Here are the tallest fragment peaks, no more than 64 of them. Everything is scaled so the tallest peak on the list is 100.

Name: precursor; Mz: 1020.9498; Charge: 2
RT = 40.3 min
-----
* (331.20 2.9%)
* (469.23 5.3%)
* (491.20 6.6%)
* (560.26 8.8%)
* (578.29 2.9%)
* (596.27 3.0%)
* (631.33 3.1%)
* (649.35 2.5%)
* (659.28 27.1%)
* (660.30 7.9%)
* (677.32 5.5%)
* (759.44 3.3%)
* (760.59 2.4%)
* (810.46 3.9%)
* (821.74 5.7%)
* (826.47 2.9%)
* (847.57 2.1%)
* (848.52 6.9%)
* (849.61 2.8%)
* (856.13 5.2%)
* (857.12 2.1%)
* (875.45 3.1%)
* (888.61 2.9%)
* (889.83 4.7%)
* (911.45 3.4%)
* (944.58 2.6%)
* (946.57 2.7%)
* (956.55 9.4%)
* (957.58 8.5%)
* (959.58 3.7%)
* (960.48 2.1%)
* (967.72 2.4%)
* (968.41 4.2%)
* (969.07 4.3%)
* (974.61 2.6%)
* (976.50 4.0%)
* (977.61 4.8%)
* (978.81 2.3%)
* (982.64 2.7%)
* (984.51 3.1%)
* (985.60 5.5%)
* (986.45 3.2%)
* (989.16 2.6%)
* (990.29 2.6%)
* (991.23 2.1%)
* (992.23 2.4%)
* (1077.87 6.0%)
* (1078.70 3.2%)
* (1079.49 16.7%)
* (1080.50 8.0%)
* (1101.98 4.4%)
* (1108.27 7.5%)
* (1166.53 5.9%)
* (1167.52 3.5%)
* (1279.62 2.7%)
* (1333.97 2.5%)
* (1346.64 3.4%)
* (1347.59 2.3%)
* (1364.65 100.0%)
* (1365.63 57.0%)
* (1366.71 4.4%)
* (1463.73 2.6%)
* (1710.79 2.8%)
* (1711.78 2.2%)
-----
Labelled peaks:
596.27: y_5
810.46: y_7 +TI
911.45: y_8 +T
1079.49: y_10 +PA
1166.53: y_11 +S
1364.65: y_13 +PT
1463.73: y_14 +V
1710.79: y_16 +C[+57.0215]S
491.20: b_3 +[+57.0215]-LC[+57.0215]C[+57.0215]
677.32: b_5 +SV
875.45: b_7 +PT
1346.64: y_13-18
560.26: b_4-18
659.28: b_5-18
649.35: a_5
1080.50: y_10 isotope
1167.52: y_11 isotope
1365.63: y_13 isotope
1711.78: y_16 isotope
Peptide call: [+57.0215]-LC[+57.0215]C[+57.0215]SVPTSPATTIC[+57.0215]SSDK - good
Theoretical neutral mass: 2039.8962 Da | Mass error: -5.5 ppm | Intensity explained: 60% | Bond coverage: 9 of 17 | Observed mass: 2039.885 Da | Residues whose order the peaks leave open: L1-C2, P6-T7, P9-A10, T12-I13, C14-K18

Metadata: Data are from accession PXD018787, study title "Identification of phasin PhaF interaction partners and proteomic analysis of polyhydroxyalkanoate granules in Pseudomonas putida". Organism(s): Pseudomonas putida KT2440. Proteins were cut into peptides with trypsin. Run on LTQ Orbitrap Velos, fragmented with CID. Fragment masses are of low resolution, good to about 0.5 m/z.